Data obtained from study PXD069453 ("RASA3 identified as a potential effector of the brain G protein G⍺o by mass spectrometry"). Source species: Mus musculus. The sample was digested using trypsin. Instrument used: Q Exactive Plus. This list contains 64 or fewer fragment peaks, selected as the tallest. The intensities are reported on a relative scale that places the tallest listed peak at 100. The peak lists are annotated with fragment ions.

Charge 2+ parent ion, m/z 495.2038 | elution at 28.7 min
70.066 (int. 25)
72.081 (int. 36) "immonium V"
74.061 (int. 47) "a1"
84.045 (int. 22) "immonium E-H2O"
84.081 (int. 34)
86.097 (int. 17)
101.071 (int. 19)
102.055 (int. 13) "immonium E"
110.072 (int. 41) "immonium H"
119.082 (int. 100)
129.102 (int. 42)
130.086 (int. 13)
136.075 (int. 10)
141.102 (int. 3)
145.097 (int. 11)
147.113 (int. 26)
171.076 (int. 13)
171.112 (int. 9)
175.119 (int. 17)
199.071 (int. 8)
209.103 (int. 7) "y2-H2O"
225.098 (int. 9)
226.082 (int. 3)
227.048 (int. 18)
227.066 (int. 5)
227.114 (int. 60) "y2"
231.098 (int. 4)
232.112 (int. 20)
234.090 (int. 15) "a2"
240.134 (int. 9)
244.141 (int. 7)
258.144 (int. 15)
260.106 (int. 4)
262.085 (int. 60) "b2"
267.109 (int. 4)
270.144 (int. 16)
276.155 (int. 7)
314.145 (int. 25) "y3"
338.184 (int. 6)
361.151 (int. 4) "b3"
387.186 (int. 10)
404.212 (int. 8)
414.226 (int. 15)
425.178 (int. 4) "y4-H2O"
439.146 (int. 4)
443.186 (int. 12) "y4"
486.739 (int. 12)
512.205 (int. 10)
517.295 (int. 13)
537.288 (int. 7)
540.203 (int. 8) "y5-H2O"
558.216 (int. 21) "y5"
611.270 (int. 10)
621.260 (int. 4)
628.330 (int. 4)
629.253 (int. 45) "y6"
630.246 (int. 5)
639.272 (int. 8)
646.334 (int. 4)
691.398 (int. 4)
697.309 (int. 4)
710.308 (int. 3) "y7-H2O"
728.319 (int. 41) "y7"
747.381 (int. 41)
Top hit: TC(cam)VADESHA
Assignment confidence: high, 99%
PTMs: carbamidomethylation on C2
Monoisotopic mass: 988.3920 Da
Share of listed intensity explained: 42%
Protein: Albumin (ALB, P02769)
Position in protein: 76-84
Taxon: Bos taurus
Cleavage: one end was not made by the enzyme
Order not shown by the fragments: T1-C2, H8-A9